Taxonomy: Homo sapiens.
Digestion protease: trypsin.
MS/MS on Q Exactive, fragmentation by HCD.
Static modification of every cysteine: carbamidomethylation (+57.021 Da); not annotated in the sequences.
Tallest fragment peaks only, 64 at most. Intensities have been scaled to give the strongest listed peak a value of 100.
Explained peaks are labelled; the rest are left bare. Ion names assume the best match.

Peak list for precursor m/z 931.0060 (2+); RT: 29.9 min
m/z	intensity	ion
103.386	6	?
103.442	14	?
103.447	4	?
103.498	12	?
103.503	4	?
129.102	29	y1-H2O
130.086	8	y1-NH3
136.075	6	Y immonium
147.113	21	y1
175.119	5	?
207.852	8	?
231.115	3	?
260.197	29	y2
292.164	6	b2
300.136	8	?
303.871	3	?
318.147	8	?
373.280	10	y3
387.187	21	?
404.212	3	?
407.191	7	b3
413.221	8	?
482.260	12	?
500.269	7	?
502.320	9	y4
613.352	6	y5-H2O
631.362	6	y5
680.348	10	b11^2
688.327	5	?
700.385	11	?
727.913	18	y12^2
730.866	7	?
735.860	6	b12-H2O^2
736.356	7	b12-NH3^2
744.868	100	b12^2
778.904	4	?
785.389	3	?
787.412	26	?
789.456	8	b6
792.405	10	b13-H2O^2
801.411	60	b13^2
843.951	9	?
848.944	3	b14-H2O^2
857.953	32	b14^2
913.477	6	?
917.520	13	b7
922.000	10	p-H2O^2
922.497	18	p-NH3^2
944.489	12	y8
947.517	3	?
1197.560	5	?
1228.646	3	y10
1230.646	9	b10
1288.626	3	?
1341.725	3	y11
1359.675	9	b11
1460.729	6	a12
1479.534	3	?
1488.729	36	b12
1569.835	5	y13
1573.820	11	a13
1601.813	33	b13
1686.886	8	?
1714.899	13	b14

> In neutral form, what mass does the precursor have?
From (m/z − 1.00728) × 2 we get 1859.997 Da.

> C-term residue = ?
K (lysine).

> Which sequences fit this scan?
YKDIIRQPSEEEIIK
How sure: 99%

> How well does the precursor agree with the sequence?
Since the calculated m/z is 931.0069, the error works out to -1.0 ppm.

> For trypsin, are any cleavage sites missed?
2 missed: after K2 and R6.

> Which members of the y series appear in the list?
y1, y2, y3, y4, y5, y8, y10, y11, y12 and y13.

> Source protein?
Astrocytic phosphoprotein PEA-15 (PEA15, Q15121), residues 108 to 122.